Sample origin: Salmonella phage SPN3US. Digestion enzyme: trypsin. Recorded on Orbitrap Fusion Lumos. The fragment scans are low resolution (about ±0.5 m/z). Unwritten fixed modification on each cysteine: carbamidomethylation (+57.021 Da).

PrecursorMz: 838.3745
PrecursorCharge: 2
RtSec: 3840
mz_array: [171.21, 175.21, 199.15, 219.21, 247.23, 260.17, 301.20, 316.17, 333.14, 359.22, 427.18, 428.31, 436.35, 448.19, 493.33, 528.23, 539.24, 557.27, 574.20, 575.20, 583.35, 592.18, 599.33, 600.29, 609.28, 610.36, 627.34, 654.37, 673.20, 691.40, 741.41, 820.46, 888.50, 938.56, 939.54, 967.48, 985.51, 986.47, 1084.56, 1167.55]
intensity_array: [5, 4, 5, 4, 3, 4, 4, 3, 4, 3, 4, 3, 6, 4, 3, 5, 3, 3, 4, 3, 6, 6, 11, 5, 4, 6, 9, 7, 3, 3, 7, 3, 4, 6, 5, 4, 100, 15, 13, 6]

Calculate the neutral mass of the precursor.
Mass (neutral) 1674.734 Da, computed as (m/z − 1.00728) × 2.

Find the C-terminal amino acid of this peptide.
Arginine, written R.

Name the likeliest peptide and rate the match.
  GSDGQM[Oxidation]VPFSAFSSSR (prob. 0.99)

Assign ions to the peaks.
* 985.51 = y9
* 986.47 = y9+i
* 1084.56 = y10
* 741.41 = y7
* 654.37 = y6
* 583.35 = y5
* 436.35 = y4
* 592.18 = b6
* 574.20 = b6-H2O
* 260.17 = b3
* 427.18 = b5-H2O
* 888.50 = y8
* 967.48 = y9-H2O
* 175.21 = y1
* 691.40 = b7
* 493.33 = y9²⁺